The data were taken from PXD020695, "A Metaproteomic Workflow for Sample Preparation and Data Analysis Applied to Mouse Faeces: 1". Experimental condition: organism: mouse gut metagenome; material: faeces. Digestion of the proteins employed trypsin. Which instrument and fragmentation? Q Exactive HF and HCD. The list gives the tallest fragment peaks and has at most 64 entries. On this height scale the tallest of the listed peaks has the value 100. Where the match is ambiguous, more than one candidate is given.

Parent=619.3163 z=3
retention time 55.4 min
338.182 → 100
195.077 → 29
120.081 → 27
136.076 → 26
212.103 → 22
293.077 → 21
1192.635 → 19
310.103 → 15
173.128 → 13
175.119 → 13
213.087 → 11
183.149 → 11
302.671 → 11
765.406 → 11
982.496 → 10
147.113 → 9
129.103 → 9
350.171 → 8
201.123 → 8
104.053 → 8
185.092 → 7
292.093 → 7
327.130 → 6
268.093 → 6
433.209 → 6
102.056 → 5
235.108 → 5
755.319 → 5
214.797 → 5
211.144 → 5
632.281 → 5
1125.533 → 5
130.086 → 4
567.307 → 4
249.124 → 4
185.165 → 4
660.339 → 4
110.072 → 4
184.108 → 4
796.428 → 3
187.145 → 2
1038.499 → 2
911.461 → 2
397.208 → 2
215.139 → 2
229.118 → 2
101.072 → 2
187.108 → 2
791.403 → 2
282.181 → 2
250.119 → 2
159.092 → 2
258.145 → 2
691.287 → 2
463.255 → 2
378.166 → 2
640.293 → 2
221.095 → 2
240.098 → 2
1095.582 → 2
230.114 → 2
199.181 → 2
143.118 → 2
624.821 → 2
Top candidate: NPDPLADVSRPAAVDYR (almost certain)
Error: +2.5 ppm | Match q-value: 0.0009 | Observed mass: 1854.927 Da
Peak labels: 175.119 = y1 | 338.182 = y2 | 791.403 = y7 | 567.307 = y10²⁺ | 624.821 = y11²⁺ | 660.339 = y12²⁺ | 765.406 = y14²⁺ | 212.103 = b2 | 327.130 = b3 | 195.077 = b2-NH3 | 310.103 = b3-NH3 | 184.108 = a2 | 183.149 = int PL-CO | 185.092 = int PD-CO | 187.108 = int VS | 211.144 = int PL | 213.087 = int PD | 282.181 = int PLA | 378.166 = int VDY | 397.208 = int DPLA | 136.076 = immonium Y